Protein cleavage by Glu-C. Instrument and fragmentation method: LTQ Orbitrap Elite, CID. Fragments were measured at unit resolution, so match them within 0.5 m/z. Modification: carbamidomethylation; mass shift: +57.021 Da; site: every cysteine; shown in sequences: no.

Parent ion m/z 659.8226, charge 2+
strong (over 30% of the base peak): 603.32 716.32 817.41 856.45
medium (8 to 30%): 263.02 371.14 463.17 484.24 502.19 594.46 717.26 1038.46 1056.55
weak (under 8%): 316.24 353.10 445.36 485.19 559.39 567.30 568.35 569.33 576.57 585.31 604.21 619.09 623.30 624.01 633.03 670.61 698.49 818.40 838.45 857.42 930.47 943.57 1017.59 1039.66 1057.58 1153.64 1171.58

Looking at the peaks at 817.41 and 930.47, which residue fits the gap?
The gap equals 113.06 and corresponds to leucine or isoleucine (L/I), which has a residue mass of 113.08.

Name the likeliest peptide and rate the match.
(ac)-ATSSLTPGVSLDE
Posterior probability: 0.99
Other possibilities: none found

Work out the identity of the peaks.
263.02 y2+; 371.14 b4-H2O+; 463.17 y4+; 484.24 b5-H2O+; 502.19 b5+; 585.31 b6-H2O+; 603.32 b6+; 604.21 b6+ M+1; 716.32 y7+; 717.26 y7+ M+1; 817.41 y8+; 818.40 y8+ M+1; 838.45 b9-H2O+; 856.45 b9+; 857.42 b9+ M+1; 930.47 y9+; 943.57 b10+; 1017.59 y10+; 1038.46 b11-H2O+; 1039.66 b11-H2O+ M+1; 1056.55 b11+; 1057.58 b11+ M+1; 1153.64 b12-H2O+; 1171.58 b12+

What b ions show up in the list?
b5, b6, b9, b10, b11 and b12.

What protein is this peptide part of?
Small ribosomal subunit protein uS7A (rps5, O14277), residues 2 to 14.

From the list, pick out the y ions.
y2, y4, y7, y8, y9 and y10.